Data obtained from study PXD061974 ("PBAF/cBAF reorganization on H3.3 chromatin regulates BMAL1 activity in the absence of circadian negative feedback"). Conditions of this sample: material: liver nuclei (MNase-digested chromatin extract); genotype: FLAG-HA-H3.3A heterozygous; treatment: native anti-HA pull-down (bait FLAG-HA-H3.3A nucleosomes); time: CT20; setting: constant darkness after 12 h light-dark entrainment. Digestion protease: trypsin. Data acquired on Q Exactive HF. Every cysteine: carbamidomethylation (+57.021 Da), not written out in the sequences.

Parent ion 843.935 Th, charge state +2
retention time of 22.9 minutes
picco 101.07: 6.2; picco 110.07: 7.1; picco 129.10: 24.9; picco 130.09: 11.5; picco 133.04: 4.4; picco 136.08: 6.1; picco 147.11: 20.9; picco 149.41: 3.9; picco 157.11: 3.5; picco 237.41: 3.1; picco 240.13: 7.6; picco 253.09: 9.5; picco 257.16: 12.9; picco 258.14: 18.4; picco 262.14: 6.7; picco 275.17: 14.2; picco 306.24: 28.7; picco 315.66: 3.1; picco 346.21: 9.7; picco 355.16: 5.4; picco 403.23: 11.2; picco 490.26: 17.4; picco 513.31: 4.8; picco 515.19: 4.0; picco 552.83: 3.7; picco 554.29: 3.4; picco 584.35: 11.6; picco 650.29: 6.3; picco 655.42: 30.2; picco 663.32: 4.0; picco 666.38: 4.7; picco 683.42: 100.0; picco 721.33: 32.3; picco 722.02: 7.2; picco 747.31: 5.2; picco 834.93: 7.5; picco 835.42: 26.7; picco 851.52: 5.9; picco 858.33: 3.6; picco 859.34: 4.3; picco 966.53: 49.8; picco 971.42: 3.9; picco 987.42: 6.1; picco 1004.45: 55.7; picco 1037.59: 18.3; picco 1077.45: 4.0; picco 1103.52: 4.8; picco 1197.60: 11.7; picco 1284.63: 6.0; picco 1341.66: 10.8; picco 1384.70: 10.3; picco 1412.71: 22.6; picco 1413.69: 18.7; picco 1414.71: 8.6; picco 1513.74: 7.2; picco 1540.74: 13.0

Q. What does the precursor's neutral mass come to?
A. 1685.855 Da, calculated as (m/z − 1.00728) × 2.

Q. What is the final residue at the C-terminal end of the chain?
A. Residue: lysine (K).

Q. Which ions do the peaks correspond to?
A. 147.11 [y1 +K], 275.17 [y2 +Q], 346.21 [y3 +A], 403.23 [y4 +G], 490.26 [y5 +S], 650.29 [y6 +C], 721.33 [y7 +A], 1004.45 [y10 +PAD], 1103.52 [y11 +V], 513.31 [b5], 584.35 [b6 +A], 683.42 [b7 +V], 851.52 [b9 +PA], 966.53 [b10 +D], 1197.60 [b12 +AC], 1284.63 [b13 +S], 1341.66 [b14 +G], 1412.71 [b15 +A], 129.10 [y1-H2O], 130.09 [y1-NH3], 257.16 [y2-H2O], 258.14 [y2-NH3], 987.42 [y10-NH3], 1413.69 [y15-H2O], 1513.74 [y16-NH3], 655.42 [a7], 1384.70 [a15], 834.93 [precursor-H2O 2+], 835.42 [precursor-NH3 2+], 355.16 [int(PADA)], 515.19 [int(PADAC)], 101.07 [imm Q], 133.04 [imm C(cam)]

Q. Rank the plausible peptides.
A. RVGLSAVPADACSGAQK
Assignment confidence: 99%
Next best: none in contention

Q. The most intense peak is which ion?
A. Ion: b7. m/z: 683.42. Corresponds to the first 7 residues (RVGLSAV), charge 1+.